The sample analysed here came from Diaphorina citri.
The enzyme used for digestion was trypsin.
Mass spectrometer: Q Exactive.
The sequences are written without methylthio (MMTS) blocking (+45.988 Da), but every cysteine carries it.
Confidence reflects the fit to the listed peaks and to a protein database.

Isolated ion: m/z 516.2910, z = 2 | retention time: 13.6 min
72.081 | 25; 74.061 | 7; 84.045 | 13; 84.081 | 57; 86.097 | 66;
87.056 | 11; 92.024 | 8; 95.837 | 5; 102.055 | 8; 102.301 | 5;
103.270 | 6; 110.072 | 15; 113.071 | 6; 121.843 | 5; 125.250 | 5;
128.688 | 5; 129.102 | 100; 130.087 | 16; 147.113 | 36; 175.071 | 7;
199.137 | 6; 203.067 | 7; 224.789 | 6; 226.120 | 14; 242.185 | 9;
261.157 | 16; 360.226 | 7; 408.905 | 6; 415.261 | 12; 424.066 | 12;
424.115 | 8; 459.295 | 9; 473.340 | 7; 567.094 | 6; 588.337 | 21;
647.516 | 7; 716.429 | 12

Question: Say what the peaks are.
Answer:
- y(1), 147.113
- y(2), 261.157
- y(3), 360.226
- y(4), 459.295
- y(5), 588.337
- y(6), 716.429
- y(7)²⁺, 415.261
- b(2), 203.067
- y(1)-H2O, 129.102
- y(1)-NH3, 130.087
- a(2), 175.071
- immonium V, 72.081
- immonium E-H2O, 84.045
- immonium K-NH3, 84.081
- immonium L/I, 86.097
- immonium N, 87.056
- immonium E, 102.055

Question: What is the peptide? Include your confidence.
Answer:
- SDLKEVVNK [very high, 99%]

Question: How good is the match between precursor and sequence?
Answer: Using the theoretical m/z of 516.2902, one obtains an error of +1.5 ppm.

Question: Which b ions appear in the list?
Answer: b2.

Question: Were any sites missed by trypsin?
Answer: The number of missed sites is 1: after K4.

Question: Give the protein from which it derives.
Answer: Ribosomal protein S3a-like protein (Q0PWV9), residues 2 to 10.